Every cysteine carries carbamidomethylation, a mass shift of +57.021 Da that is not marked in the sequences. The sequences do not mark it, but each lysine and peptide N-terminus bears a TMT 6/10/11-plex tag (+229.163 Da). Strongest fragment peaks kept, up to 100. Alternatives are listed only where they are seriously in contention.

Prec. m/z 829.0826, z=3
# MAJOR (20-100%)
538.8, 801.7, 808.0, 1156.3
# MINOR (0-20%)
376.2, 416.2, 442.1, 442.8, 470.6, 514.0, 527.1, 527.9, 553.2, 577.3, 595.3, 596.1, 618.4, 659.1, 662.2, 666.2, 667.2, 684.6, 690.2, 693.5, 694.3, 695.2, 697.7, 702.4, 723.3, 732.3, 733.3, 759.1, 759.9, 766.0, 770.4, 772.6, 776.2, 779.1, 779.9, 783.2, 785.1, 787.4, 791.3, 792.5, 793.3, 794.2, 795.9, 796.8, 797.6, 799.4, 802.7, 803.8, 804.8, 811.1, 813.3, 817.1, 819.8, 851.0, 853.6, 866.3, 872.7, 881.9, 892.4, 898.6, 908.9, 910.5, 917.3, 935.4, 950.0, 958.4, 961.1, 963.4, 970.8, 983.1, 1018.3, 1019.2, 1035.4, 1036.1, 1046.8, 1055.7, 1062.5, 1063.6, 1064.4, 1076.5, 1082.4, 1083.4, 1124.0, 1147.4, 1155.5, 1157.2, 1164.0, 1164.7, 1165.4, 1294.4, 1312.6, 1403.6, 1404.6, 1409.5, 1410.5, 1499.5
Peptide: M(ox)NQAGTSFPDDPSLLLHGPSR - very strong, 99%
Mods: oxidation on M1
Mass error: -0.4 ppm
Matched intensity: 29%
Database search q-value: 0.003
Measured neutral mass: 2484.226 Da
Peptide ends: one end was not made by the enzyme
Ion assignments: 416.2 = y4, 538.8 = y10(2+), 553.2 = y5, 596.1 = y11(2+), 666.2 = y6, 667.2 = y6+i, 690.2 = b4, 702.4 = y13(2+), 797.6 = b13(2+), 819.8 = y15(2+), 892.4 = y8, 898.6 = y17(2+), 910.5 = b15(2+), 917.3 = b7-H2O, 935.4 = b7, 1035.4 = b17(2+), 1076.5 = y10, 1082.4 = b8, 1083.4 = b8+i, 1156.3 = b20(2+), 1294.4 = b10, 1403.6 = y13, 1404.6 = y13+i, 1409.5 = b11, 1410.5 = b11+i

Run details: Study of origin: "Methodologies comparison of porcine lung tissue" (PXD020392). Sample origin: Sus scrofa domesticus. Experimental condition: material: lung tissue; tmt mix: control and hydrogen sulfide inhalation lung samples; fraction: fraction 4. The proteins underwent trypsin digestion. The spectra come from Orbitrap Fusion Lumos, and fragmentation was by CID. Fragment m/z values are accurate only to about 0.5.